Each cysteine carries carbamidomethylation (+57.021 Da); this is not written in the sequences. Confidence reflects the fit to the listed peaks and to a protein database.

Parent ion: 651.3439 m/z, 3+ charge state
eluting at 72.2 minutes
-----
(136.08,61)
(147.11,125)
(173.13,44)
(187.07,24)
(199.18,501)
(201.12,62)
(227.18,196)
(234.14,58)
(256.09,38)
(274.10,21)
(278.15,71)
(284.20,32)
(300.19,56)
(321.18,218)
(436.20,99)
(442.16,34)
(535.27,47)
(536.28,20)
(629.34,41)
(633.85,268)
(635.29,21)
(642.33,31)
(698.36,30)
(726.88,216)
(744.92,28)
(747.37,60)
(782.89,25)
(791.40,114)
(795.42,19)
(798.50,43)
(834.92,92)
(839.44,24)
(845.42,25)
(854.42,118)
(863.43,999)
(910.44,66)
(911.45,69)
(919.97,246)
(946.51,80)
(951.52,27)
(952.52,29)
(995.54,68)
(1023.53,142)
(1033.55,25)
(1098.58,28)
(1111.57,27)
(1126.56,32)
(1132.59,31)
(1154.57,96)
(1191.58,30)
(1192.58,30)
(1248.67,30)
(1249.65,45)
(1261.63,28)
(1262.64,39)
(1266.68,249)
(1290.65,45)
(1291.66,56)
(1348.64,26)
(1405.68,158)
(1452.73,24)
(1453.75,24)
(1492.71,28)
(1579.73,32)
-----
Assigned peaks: 863.43 (y(16)²⁺); 199.18 (a(2)); 633.85 (y(11)²⁺); 1266.68 (y(11)); 919.97 (y(17)²⁺); 321.18 (y(3)); 726.88 (y(13)²⁺); 227.18 (b(2)); 147.11 (y(1)); 854.42 (b(9)); 791.40 (y(14)²⁺); 436.20 (y(4)); 834.92 (y(15)²⁺); 911.45 (y(17)-NH3²⁺); 234.14 (y(2)); 535.27 (y(5)); 1249.65 (y(11)-NH3); 256.09 (internal GSE-H2O); 284.20 (b(3)); 1248.67 (y(11)-H2O); 698.36 (y(12)²⁺); 951.52 (y(8)); 782.89 (y(14)-NH3²⁺); 187.07 (internal EG); 274.10 (internal GSE)
Peptide call: ILGSEGEPAFRFLVDSSK
Reliability: 0.99
Modifications: none
Calculated mass: 1951.0051 Da
Mass error: +2.4 ppm
Protein's organism: Homo sapiens
Order not shown by the fragments: P8-A9, R11-L13

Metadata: Species: Homo sapiens. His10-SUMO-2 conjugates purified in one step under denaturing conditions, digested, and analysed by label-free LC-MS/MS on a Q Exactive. Proteins were cut into peptides with trypsin. Fragmentation | HCD.